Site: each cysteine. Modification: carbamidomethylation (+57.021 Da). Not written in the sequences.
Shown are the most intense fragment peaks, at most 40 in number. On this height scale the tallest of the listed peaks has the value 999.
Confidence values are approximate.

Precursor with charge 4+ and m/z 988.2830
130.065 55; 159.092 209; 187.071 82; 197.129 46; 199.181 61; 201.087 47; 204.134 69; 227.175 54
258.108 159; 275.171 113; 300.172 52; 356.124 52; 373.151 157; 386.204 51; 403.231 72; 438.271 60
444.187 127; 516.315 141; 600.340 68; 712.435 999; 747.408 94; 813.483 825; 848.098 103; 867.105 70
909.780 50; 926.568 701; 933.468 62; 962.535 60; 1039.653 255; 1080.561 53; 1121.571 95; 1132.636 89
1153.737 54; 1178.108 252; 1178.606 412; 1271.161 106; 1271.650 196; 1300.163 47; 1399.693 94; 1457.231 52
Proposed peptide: PLFLEFPKDSSTWTVDHQLLWGEALLITPVLQAGK (prob. 90%)
Modified residues: none | Molecular formula: C187H285N43O51 | Precursor error: -0.0 ppm | Matched intensity: 85% | Bond coverage: 14 of 34
Assigned peaks: 159.092 (imm. W); 187.071 (internal GE); 197.129 (internal PV); 199.181 (internal LL-CO); 201.087 (internal EA); 204.134 (y2+); 227.175 (internal LL); 258.108 (internal GEA); 275.171 (y3+); 300.172 (internal LW); 373.151 (internal WGE); 386.204 (y4-NH3+); 403.231 (y4+); 438.271 (internal PVLQ); 444.187 (internal WGEA); 516.315 (y5+); 600.340 (b5+); 712.435 (y7+); 747.408 (b6+); 813.483 (y8+); 909.780 (b23+++); 926.568 (y9+); 933.468 (b24+++); 1039.653 (y10+); 1121.571 (b19++); 1178.108 (b20++); 1178.606 (b20++ M+1); 1399.693 (b24++)

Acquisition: This sample is of Homo sapiens origin. The digest was prepared with trypsin. The peptide ions were fragmented by HCD.